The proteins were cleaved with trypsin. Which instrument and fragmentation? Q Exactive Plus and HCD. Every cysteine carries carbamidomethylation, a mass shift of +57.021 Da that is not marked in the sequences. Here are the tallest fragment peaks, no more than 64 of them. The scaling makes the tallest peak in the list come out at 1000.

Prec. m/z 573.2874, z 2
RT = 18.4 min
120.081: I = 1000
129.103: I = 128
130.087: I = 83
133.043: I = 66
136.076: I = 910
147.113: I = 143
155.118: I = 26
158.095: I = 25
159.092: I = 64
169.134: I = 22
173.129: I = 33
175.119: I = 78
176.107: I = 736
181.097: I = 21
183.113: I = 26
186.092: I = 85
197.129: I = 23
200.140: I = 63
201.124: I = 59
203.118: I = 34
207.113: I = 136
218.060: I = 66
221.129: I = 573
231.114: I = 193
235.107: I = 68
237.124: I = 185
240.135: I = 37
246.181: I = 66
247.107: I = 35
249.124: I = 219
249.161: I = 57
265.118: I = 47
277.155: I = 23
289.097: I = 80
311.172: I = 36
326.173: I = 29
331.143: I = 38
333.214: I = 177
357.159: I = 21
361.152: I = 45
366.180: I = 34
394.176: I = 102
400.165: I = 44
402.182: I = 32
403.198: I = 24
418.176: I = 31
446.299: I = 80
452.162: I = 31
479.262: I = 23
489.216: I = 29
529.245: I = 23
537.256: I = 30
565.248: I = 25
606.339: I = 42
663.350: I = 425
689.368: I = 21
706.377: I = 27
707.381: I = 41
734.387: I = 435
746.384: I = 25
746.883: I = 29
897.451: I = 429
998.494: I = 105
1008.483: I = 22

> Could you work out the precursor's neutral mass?
The neutral mass is 1144.560 Da, from (m/z − 1.00728) × 2.

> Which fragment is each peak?
immonium F (120.081), immonium Y (136.076), a2 (221.129), y7 (734.387), y8 (897.451), y6 (663.350), b2 (249.124), b2-H2O (231.114), int TY-CO (237.124), y3 (333.214), y1 (147.113), int YA-CO (207.113), y1-H2O (129.103), y9 (998.494), b3-H2O (394.176), y1-NH3 (130.087), y4 (446.299), int AGC (289.097), int YA (235.107), y2 (246.181), immonium C(cam) (133.043), int GC (218.060), int LS (201.124), int TY (265.118), int CLS (361.152), int GCL (331.143), int TY-H2O (247.107), int LS-CO (173.129), int AGCL (402.182), int YAGC (452.162), int GCLS (418.176), int LS-H2O (183.113)

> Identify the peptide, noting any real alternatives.
FTYAGCLSVK
Confidence in the match: firm, 99%

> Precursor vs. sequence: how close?
Calc. m/z 573.2866, error +1.4 ppm.

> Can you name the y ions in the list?
y1, y2, y3, y4, y6, y7, y8 and y9.

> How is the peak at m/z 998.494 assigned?
The identity of the m/z 998.494 peak is y9: the last 9 residues (TYAGCLSVK), charge 1+.